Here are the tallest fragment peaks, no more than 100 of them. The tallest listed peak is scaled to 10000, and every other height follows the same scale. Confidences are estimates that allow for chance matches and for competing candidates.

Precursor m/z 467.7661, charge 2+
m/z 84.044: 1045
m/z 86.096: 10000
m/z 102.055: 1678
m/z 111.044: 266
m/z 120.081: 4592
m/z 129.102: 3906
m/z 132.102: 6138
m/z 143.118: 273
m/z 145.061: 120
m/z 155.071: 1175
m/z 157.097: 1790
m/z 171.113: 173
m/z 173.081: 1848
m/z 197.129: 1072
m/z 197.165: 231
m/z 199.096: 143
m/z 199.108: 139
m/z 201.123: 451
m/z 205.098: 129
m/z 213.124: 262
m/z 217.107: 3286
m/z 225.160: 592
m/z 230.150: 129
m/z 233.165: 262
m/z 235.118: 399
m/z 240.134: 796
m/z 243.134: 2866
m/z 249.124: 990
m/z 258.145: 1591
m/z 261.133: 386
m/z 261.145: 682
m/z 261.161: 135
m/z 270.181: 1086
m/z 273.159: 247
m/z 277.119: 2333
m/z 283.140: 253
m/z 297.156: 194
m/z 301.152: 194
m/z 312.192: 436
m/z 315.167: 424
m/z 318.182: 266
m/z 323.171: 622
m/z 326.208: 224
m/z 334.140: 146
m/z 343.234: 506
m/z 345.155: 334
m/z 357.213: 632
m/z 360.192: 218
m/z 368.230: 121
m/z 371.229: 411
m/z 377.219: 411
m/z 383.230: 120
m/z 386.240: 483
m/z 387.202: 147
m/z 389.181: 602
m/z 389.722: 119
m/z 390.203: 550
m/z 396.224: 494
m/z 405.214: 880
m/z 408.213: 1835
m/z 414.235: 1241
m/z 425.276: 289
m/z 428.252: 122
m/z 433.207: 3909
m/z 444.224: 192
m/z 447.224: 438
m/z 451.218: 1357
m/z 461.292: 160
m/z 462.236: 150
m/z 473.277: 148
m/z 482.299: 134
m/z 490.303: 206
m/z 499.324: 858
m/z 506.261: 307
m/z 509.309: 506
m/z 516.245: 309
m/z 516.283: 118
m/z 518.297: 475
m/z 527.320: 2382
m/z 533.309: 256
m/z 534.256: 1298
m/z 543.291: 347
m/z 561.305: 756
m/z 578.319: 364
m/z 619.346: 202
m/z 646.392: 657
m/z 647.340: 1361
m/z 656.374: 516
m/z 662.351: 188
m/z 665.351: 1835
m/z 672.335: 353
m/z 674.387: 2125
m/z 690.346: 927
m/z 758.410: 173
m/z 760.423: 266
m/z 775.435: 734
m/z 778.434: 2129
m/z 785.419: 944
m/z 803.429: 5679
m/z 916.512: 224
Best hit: GVISGLFEL
Match confidence: almost certain, 99%
Mods: none | Elemental formula: C44H71N9O13 | Error: +0.5 ppm | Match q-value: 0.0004 | Protein's organism: Homo sapiens | Precursor neutral mass: 933.518 Da | Order not fixed by the main ion series: G1-V2
Assignments:
y1 +L 132.102
y2 +E 261.145
y3 +F 408.213
y5 +GL 578.319
y6 +S 665.351
y7 +I 778.434
b2 +GV 157.097
b3 +I 270.181
b4 +S 357.213
b5 +G 414.235
b6 +L 527.320
b7 +F 674.387
b8 +E 803.429
y2-H2O 243.134
y3-H2O 390.203
y6-H2O 647.340
y7-H2O 760.423
b5-H2O 396.224
b6-H2O 509.309
b7-H2O 656.374
b8-H2O 785.419
a2 129.102
a5 386.240
a6 499.324
a7 646.392
a8 775.435
internal-GL-CO 143.118
internal-SG 145.061
internal-GL 171.113
internal-IS 201.123
internal-LF-CO 233.165
internal-ISG-H2O 240.134
internal-FE-CO 249.124
internal-ISG 258.145
internal-LF 261.161
internal-FE 277.119
internal-GLF 318.182
internal-ISGL 371.229
internal-SGLF 405.214
internal-GLFE 447.224
imm(E-H2O) 84.044
imm(L/I) 86.096
imm(E) 102.055
imm(F) 120.081

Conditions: The sample comes from Homo sapiens. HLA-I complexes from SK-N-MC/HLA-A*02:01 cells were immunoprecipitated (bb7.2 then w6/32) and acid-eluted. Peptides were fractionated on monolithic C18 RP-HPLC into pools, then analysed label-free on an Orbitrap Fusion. The sample: run type: fraction series; strain: SK-N-MC expressing HLA-A*02:01; material: cells; health: Ewing sarcoma; treatment: untreated; extract: HLA class I peptides (bb7.2 immunoprecipitation); fraction: 5. The workflow contained no protease digestion step. Spectra from Orbitrap Fusion.